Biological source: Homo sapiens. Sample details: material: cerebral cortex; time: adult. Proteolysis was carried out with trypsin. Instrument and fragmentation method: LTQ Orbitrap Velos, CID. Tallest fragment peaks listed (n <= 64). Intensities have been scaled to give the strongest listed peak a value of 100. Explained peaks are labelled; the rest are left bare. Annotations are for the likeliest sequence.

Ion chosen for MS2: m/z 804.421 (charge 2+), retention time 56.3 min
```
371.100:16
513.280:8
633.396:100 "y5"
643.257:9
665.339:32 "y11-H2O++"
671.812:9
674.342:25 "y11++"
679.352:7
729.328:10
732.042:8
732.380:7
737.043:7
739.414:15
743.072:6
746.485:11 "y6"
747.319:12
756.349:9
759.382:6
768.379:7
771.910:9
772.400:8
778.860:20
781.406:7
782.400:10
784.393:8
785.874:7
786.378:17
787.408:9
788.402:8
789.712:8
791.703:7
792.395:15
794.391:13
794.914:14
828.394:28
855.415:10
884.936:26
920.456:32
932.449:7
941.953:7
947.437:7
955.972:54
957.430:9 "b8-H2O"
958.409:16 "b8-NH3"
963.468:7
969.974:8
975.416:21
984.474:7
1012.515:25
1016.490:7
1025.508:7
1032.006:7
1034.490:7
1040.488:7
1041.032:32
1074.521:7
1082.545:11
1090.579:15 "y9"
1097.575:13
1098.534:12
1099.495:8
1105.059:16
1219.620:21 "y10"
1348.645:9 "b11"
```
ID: LFQEDNDIPLYLK
Confidence: high, 99%
Competing matches: none found
Monoisotopic mass: 1606.8243 Da | Species: Homo sapiens | Neutral mass: 1606.827 Da